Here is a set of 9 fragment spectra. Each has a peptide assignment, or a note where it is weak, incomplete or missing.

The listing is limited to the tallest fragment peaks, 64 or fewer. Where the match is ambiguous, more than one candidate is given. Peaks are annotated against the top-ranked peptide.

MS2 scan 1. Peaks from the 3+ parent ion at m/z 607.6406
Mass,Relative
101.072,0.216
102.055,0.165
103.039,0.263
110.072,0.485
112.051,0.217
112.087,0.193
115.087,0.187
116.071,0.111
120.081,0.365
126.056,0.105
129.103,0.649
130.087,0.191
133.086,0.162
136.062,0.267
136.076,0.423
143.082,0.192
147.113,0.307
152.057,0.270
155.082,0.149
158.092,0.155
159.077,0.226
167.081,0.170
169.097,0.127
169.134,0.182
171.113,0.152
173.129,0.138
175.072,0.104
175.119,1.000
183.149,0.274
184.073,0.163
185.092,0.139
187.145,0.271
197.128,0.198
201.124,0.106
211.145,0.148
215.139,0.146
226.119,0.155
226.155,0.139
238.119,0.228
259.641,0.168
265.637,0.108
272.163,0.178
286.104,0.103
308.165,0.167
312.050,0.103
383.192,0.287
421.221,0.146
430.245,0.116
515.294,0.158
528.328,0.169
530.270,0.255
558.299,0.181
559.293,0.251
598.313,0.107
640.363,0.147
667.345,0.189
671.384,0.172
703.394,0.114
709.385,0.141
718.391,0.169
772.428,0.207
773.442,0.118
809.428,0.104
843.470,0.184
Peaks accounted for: 175.119 is y1 +R; 530.270 is y5; 265.637 is y5^2; 640.363 is y13^2; 175.072 is b2 +SS; 158.092 is y1-17; 718.391 is y15-98^2; 112.087 is imm(R-17)
Putative peptide: SSISS[Phospho]PIRGGGVLPGNSR (0.70) or SSIS[Phospho]SPIRGGGVLPGNSR (0.20)
Localization is not certain.

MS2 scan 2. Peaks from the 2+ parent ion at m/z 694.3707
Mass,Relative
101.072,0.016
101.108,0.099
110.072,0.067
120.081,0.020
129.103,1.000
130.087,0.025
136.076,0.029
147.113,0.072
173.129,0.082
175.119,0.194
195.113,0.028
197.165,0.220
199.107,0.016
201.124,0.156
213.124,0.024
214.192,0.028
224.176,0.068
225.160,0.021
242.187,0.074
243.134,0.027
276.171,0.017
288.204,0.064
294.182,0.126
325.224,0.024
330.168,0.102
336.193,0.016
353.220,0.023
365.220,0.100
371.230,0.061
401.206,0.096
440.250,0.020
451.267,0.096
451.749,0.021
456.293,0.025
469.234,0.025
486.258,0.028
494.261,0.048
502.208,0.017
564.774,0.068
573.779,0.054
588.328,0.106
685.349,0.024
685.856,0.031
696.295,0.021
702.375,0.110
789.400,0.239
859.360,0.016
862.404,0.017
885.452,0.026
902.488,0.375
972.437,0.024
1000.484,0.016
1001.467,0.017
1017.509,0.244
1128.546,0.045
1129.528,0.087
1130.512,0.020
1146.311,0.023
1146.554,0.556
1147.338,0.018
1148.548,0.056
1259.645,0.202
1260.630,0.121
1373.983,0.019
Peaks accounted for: 175.119 is y1 +R; 288.204 is y2 +I; 451.267 is y3 +Y; 588.328 is y4 +H; 702.375 is y5 +N; 789.400 is y6 +S; 902.488 is y7 +L; 451.749 is y7^2; 1017.509 is y8 +D; 1146.554 is y9 +E; 573.779 is y9^2; 1259.645 is y10 +I; 242.187 is b2 +KI; 371.230 is b3 +E; 486.258 is b4 +D; 469.234 is b8^2; 685.349 is y5-17; 885.452 is y7-17; 1000.484 is y8-17; 1128.546 is y9-18; 1129.528 is y9-17; 564.774 is y9-18^2; 224.176 is b2-18; 225.160 is b2-17; 353.220 is b3-18; 101.108 is a1; 214.192 is a2; 685.856 is prec-17^2; 173.129 is LS-28 internal; 201.124 is LS internal; 243.134 is IE internal; 502.208 is SNHY internal; 110.072 is imm(H); 136.076 is imm(Y)
Putative peptide: KIEDLSNHYIR (0.99)

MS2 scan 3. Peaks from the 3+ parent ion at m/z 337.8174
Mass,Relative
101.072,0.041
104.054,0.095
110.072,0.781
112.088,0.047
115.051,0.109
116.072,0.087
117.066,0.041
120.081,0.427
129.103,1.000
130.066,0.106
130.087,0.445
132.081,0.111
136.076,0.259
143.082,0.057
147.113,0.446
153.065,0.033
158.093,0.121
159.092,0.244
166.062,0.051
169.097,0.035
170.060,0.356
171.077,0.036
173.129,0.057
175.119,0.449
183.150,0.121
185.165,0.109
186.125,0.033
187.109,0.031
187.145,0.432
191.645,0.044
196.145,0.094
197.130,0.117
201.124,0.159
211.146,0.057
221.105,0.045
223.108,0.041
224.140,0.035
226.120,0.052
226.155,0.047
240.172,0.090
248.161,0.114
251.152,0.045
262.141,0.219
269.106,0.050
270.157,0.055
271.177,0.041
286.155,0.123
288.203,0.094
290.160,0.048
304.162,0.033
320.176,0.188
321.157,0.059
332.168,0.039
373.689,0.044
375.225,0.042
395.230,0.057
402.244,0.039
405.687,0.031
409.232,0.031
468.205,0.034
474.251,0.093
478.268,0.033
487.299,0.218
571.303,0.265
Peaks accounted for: 147.113 is y1 +K; 248.161 is y2 +T; 395.230 is y3 +F; 332.168 is y5^2 +HM; 405.687 is y6^2 +M[Oxidation]; 115.051 is b2 +GG; 129.103 is y1-18; 130.087 is y1-17; 116.072 is y2-17^2; 373.689 is y6-64^2; 104.054 is imm(M); 110.072 is imm(H); 120.081 is imm(F)
Putative peptide: GGSM[Oxidation]HMFTK (0.75) or GGSMHM[Oxidation]FTK (0.20)
Localization is not certain.

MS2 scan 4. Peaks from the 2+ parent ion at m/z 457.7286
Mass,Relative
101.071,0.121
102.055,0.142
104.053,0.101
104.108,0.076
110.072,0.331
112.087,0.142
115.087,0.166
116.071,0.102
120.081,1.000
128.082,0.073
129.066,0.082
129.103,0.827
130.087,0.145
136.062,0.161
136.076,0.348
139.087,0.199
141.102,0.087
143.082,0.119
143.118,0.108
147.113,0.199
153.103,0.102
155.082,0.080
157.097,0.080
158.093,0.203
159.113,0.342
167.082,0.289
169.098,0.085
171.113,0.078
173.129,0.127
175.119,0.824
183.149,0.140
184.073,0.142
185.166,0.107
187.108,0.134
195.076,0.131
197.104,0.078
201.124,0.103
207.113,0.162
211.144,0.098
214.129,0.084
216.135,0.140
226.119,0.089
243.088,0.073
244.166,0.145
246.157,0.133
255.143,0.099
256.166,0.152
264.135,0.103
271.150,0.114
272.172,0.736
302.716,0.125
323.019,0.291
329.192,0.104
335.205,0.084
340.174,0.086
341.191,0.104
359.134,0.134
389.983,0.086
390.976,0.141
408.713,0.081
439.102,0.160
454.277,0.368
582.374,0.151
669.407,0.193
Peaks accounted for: 175.119 is y1 +R; 272.172 is y2 +P; 158.093 is y1-17; 255.143 is y2-17; 341.191 is y3-98; 454.277 is y4-98; 582.374 is y5-98; 669.407 is y6-98; 207.113 is a2; 335.205 is a3; 112.087 is imm(R-17); 120.081 is imm(F)
Putative peptide: FSKIS[Phospho]PR (0.99)

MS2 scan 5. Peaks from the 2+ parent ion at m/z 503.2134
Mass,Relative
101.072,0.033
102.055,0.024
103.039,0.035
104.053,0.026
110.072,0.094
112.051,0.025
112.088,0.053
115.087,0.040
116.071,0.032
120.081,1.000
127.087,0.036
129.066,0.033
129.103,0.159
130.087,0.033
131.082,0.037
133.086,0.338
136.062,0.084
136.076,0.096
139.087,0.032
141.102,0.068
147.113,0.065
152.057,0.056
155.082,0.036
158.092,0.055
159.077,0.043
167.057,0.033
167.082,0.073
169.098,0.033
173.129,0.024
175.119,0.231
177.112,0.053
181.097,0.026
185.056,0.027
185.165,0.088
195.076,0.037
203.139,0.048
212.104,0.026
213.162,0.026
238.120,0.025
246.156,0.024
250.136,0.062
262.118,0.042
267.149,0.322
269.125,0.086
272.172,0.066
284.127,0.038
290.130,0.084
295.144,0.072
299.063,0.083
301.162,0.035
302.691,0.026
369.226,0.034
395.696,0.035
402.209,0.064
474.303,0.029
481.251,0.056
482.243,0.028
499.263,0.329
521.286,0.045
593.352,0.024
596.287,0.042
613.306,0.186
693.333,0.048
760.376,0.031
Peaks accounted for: 175.119 is y1 +R; 295.144 is b2 +FF; 158.092 is y1-17; 301.162 is y3-98; 402.209 is y4-98; 499.263 is y5-98; 250.136 is y5-98^2; 613.306 is y6-98; 760.376 is y7-98; 267.149 is a2; 131.082 is TG-28 internal; 159.077 is TG internal; 212.104 is NP internal; 262.118 is FN internal; 112.088 is imm(R-17); 120.081 is imm(F)
Putative peptide: FFNPTGS[Phospho]R (0.60) or FFNPT[Phospho]GSR (0.40)
Localization is not certain.

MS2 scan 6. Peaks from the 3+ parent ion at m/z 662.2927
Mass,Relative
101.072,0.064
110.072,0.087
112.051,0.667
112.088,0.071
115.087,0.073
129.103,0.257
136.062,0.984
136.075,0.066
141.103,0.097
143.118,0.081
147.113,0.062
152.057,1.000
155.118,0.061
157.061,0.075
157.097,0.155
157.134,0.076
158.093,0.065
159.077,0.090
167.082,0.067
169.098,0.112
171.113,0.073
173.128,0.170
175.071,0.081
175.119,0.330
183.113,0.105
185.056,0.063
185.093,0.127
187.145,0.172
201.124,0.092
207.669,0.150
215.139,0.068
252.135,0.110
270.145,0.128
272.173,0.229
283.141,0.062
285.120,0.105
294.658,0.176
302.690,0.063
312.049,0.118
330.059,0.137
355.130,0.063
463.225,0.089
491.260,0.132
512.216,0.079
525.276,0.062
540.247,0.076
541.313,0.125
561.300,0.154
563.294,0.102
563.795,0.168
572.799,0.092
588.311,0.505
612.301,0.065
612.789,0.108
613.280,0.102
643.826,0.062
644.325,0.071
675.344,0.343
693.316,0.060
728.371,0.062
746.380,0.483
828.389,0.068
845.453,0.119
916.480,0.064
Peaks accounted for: 175.119 is y1 +R; 491.260 is y5; 588.311 is y6 +P; 294.658 is y6^2; 675.344 is y7 +S; 746.380 is y8 +A; 845.453 is y9 +V; 916.480 is y10 +A; 175.071 is b2 +SS; 158.093 is y1-17; 728.371 is y8-18; 157.061 is b2-18; 540.247 is b6-98; 283.141 is PAN internal; 112.088 is imm(R-17)
Putative peptide: SST[Phospho]PANAADSSAVASPSASAR (0.60) or SS[Phospho]TPANAADSSAVASPSASAR (0.10) or SSTPANAADS[Phospho]SAVASPSASAR (0.05) or SSTPANAADSS[Phospho]AVASPSASAR (0.05)
Localization is not certain.

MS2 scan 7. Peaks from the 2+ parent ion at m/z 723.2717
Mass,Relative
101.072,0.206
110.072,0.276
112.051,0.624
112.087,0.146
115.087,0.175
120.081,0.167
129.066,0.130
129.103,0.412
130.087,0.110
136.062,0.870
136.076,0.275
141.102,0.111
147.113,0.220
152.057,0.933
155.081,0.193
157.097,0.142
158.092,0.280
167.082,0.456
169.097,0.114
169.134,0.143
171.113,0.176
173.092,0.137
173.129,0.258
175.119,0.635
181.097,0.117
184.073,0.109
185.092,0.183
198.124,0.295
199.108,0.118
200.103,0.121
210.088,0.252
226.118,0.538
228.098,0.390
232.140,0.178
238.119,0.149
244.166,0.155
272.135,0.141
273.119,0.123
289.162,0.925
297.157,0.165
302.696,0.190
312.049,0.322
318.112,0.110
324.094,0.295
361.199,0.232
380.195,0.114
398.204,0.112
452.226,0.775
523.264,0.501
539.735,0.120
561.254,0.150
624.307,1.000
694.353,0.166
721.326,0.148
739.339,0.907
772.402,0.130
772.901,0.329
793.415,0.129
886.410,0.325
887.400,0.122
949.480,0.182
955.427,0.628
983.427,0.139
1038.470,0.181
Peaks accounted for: 175.119 is y1 +R; 232.140 is y2 +G; 289.162 is y3 +G; 452.226 is y4 +Y; 523.264 is y5 +A; 624.307 is y6 +T; 739.339 is y7 +D; 886.410 is y8 +F; 158.092 is y1-17; 272.135 is y3-17; 721.326 is y7-18; 955.427 is y9-98; 228.098 is b3-18; 112.087 is imm(R-17); 120.081 is imm(F); 136.076 is imm(Y)
Putative peptide: GSTM[Oxidation]S[Phospho]FDTAYGGR (0.95)

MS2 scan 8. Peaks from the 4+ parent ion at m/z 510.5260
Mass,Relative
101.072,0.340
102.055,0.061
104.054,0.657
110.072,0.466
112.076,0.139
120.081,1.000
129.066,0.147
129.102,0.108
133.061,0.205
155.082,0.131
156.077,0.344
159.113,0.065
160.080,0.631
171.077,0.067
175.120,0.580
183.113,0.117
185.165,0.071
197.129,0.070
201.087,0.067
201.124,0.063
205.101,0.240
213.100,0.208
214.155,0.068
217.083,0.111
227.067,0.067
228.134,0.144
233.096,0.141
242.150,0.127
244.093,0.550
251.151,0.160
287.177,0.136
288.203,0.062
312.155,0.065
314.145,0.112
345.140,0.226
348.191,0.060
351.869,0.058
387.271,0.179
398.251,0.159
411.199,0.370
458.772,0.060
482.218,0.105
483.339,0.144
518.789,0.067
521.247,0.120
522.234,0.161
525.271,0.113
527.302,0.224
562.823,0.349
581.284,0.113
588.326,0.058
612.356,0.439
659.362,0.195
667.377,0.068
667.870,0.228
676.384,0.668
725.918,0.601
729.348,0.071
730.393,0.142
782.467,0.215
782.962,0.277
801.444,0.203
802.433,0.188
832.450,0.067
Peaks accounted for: 175.120 is y1 +R; 288.203 is y2 +L; 387.271 is y3 +V; 458.772 is y7^2; 527.302 is y8^2 +H; 351.869 is y8^3; 562.823 is y9^2 +A; 612.356 is y10^2 +V; 676.384 is y11^2 +Q; 725.918 is y12^2 +V; 782.467 is y13^2 +L; 233.096 is b2 +MT; 518.789 is y8-17^2; 667.377 is y11-18^2; 667.870 is y11-17^2; 205.101 is a2; 214.155 is QL-28 internal; 217.083 is TD internal; 228.134 is VQ internal; 242.150 is QL internal; 244.093 is DQ internal; 345.140 is TDQ internal; 101.072 is imm(Q); 102.055 is imm(E); 104.054 is imm(M); 110.072 is imm(H); 120.081 is imm(F); 782.962 is y13^2 isotope
Putative peptide: MTDQLVQVAHFRPEVLR (0.99)

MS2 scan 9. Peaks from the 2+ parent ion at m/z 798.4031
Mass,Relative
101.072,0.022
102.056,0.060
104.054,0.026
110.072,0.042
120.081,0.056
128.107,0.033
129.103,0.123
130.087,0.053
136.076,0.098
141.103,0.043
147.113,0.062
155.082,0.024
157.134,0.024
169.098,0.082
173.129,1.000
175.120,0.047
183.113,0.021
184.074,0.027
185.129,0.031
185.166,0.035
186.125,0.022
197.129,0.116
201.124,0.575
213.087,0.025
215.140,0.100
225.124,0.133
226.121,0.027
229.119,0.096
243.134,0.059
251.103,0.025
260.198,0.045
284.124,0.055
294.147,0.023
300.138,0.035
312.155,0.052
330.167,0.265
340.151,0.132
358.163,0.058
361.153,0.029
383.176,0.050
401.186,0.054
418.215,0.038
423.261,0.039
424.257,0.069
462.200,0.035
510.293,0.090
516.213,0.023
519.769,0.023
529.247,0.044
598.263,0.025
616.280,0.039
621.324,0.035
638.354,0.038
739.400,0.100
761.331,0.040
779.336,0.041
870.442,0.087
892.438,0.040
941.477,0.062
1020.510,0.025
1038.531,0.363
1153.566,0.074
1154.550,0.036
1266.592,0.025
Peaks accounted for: 147.113 is y1 +K; 260.198 is y2 +I; 423.261 is y3 +Y; 510.293 is y4 +S; 638.354 is y5 +Q; 739.400 is y6 +T; 870.442 is y7 +M; 941.477 is y8 +A; 1038.531 is y9 +P; 519.769 is y9^2; 1153.566 is y10 +D; 201.124 is b2 +SI; 330.167 is b3 +E; 129.103 is y1-18; 130.087 is y1-17; 621.324 is y5-17; 183.113 is b2-18; 312.155 is b3-18; 173.129 is a2; 141.103 is PA-28 internal; 169.098 is PA internal; 213.087 is DP internal; 215.140 is IE-28 internal; 225.124 is IE-18 internal; 229.119 is LD internal; 243.134 is IE internal; 251.103 is SY internal; 284.124 is DPA internal; 300.138 is PAM internal; 340.151 is ELD-18 internal; 358.163 is ELD internal; 361.153 is MTQ internal; 401.186 is PAMT internal; 529.247 is PAMTQ internal; 616.280 is PAMTQS internal; 101.072 is imm(Q); 102.056 is imm(E); 104.054 is imm(M); 136.076 is imm(Y)
Putative peptide: SIELDPAMTQSYIK (0.99)

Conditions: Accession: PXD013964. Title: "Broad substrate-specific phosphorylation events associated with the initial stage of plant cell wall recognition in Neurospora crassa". Sample: Neurospora crassa. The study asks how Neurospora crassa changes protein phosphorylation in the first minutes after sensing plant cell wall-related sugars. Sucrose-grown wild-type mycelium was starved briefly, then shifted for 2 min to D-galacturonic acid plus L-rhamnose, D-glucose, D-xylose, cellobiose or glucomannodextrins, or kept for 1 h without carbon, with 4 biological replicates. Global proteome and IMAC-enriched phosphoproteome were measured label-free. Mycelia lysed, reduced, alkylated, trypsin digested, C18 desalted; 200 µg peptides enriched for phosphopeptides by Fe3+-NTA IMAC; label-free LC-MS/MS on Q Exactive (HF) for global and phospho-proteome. The proteins were cleaved with trypsin.